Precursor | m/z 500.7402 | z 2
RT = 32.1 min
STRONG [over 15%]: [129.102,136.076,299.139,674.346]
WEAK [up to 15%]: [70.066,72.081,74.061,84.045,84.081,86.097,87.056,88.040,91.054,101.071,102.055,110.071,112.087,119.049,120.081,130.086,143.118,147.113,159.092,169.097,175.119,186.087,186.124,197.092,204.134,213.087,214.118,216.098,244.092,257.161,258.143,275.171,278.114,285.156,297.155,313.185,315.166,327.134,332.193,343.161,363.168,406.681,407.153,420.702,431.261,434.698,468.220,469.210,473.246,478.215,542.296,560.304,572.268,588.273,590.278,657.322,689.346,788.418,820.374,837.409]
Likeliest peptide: YYNEVGQK
Certainty: very high
Calculated mass: 999.4662 Da | Mass error: -0.3 ppm | Protein's organism: Mus musculus | Precursor neutral mass: 999.466 Da | Order taken from the database: none
Explained peaks: immonium V 72.081 | immonium E-H2O 84.045 | immonium K-NH3 84.081 | immonium N 87.056 | immonium Q 101.071 | immonium E 102.055 | y1-H2O 129.102 | y1-NH3 130.086 | immonium Y 136.076 | y1 147.113 | int(GQ) 186.087 | int(NE-CO) 216.098 | int(NE) 244.092 | y2-H2O 257.161 | y2-NH3 258.143 | y2 275.171 | int(YN) 278.114 | int(VGQ) 285.156 | a2 299.139 | y3-NH3 315.166 | b2 327.134 | y3 332.193 | int(NEV) 343.161 | int(YNE) 407.153 | y4 431.261 | y5-H2O 542.296 | y5 560.304 | y6-NH3 657.322 | y6 674.346 | y7 837.409

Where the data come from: The sample was taken from Mus musculus. Conditions of this sample: genotype: wild type. Digestion was done with trypsin. Run on Q Exactive Plus, fragmented with HCD.